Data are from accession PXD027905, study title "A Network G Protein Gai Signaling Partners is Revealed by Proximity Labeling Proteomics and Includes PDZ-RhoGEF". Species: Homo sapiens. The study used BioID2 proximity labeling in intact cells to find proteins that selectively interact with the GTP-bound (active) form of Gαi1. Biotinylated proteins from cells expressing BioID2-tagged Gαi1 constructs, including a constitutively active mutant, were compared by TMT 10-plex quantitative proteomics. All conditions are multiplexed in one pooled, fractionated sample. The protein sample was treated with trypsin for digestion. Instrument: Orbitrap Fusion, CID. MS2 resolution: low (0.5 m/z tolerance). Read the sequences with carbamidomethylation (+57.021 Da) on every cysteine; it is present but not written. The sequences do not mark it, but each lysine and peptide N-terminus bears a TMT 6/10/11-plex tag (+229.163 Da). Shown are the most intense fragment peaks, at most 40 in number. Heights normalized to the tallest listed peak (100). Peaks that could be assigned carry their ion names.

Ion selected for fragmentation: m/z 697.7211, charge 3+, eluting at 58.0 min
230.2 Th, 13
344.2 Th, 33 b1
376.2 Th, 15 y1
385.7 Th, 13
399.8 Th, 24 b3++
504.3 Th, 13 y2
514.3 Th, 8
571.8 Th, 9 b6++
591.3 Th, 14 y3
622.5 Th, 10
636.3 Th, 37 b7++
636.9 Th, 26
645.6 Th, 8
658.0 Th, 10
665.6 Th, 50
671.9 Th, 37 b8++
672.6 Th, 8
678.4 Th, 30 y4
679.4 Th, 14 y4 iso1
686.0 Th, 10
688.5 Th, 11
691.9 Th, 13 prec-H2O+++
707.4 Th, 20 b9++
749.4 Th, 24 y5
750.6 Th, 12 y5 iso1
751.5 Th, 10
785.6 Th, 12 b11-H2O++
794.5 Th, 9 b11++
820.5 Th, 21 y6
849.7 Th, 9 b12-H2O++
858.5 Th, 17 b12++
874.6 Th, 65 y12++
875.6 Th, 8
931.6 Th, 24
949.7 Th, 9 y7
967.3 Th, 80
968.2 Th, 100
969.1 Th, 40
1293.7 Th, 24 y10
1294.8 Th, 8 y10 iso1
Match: NPKPCSEAASSQK
Estimated confidence: firm
Lower-ranked matches: none
Formula: C80[13C]12H154N21[15N]3O28S
Error: +0.8 ppm
Intensity explained: 52%
Bond coverage: 9 of 12
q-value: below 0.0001
From protein: Inactive tyrosine-protein kinase PEAK1 (PEAK1, Q9H792)
Position in protein: 1433-1445
Protein's organism: Homo sapiens
Observed mass: 2090.141 Da
Residues whose order the peaks leave open: P2-K3, P4-S6